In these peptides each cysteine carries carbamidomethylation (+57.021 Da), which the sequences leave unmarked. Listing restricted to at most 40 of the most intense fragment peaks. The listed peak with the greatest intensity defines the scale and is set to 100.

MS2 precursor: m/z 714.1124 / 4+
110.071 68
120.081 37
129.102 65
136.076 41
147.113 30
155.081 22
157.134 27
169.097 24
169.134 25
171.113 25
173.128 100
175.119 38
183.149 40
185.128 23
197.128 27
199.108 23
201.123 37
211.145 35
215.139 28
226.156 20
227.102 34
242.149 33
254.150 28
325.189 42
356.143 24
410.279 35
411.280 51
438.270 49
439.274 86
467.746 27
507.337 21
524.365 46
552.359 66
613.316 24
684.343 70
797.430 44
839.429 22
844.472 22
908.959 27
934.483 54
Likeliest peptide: SLQQRPEPTPEEWDLIHIATEAHR
P(correct): 90%
PTMs: none | Formula: C125H193N37O40 | Calculated monoisotopic mass: 2852.4206 Da | Precursor error: -0.0 ppm | Cleavages seen: 7 of 23 | Order not shown by the fragments: S1-L2, Q3-E7, P8-T9, P10-I16, A19-H23
Ions assigned: {"y_1": 175.119, "y_6": 684.343, "y_7": 797.430, "y_8": 934.483, "y_8++": 467.746, "y_15++": 908.959, "b_2": 201.123, "b_7": 839.429, "a_2": 173.128, "int(PEE)": 356.143, "imm H": 110.071}

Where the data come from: Fragmentation: HCD. Material: synthetic peptides.